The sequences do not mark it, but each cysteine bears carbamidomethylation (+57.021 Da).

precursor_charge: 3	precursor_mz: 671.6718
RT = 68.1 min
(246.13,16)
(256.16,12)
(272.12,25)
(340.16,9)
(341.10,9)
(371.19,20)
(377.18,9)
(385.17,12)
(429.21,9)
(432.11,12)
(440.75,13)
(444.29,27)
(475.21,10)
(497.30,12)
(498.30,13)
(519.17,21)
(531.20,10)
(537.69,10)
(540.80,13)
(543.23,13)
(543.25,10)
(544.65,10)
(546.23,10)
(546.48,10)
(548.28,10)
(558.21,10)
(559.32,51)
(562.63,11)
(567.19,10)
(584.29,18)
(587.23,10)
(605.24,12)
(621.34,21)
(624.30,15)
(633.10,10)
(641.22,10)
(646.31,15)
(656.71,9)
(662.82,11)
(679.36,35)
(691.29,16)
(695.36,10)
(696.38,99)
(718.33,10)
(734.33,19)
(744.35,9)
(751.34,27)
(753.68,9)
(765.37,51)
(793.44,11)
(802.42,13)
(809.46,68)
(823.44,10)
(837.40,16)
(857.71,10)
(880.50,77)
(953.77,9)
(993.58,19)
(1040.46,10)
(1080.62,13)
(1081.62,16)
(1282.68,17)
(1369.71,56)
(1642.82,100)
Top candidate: DVGVICSDSSLALHDGLVR
Chance of being right: 99%
Next best: none
Intensity explained: 55%
Measured neutral mass: 2011.994 Da
Residues the ladder does not order: D1-G3, D8-S9, G16-R19
Interpreted peaks: y4 at 444.29, y5 at 559.32, y6 at 696.38, y7 at 809.46, y8 at 880.50, y8^2 at 440.75, y9 at 993.58, y9^2 at 497.30, y10 at 1080.62, y12 at 1282.68, y13 at 1369.71, y14^2 at 765.37, y15 at 1642.82, b3 at 272.12, b4 at 371.19, y6-17 at 679.36, y10 isotope at 1081.62

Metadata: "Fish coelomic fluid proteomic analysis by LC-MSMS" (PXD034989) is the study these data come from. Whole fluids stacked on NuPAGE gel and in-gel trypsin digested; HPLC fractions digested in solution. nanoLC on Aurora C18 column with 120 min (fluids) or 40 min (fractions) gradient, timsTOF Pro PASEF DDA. Protease for the digest: trypsin. Measured on timsTOF Pro.